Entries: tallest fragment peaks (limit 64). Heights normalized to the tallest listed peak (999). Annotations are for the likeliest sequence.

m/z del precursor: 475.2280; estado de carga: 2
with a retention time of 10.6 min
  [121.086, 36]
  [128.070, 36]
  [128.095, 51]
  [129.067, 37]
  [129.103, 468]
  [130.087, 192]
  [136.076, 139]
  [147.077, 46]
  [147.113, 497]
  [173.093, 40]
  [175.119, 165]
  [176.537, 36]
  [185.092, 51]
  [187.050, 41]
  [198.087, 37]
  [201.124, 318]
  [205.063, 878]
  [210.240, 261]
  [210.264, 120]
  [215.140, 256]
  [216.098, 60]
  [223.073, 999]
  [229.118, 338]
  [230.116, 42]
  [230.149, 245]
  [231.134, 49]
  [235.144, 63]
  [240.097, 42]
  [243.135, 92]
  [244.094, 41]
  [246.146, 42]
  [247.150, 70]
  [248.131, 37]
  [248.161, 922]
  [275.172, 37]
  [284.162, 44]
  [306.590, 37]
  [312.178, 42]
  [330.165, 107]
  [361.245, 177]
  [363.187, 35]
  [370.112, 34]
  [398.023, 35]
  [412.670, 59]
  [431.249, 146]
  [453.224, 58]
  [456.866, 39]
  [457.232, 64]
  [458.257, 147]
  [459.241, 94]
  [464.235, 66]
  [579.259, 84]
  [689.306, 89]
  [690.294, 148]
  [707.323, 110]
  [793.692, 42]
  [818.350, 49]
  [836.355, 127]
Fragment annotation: 147.113 = y1 | 248.161 = y2 | 363.187 = y3 | 464.235 = y4 | 579.259 = y5 | 707.323 = y6 | 836.355 = y7 | 243.135 = b2 | 129.103 = y1-H2O | 130.087 = y1-NH3 | 230.149 = y2-H2O | 231.134 = y2-NH3 | 689.306 = y6-H2O | 690.294 = y6-NH3 | 818.350 = y7-H2O | 215.140 = a2
Best hit: IEQDTDTK, very strong
Precursor mass error: +1.5 ppm | Explained intensity: 40% | Bond coverage: 7 of 7 | Observed mass: 948.441 Da | Order not shown by the fragments: none

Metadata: Sample: Homo sapiens. For digestion, trypsin was used. Fragmentation: HCD; instrument: LTQ Orbitrap.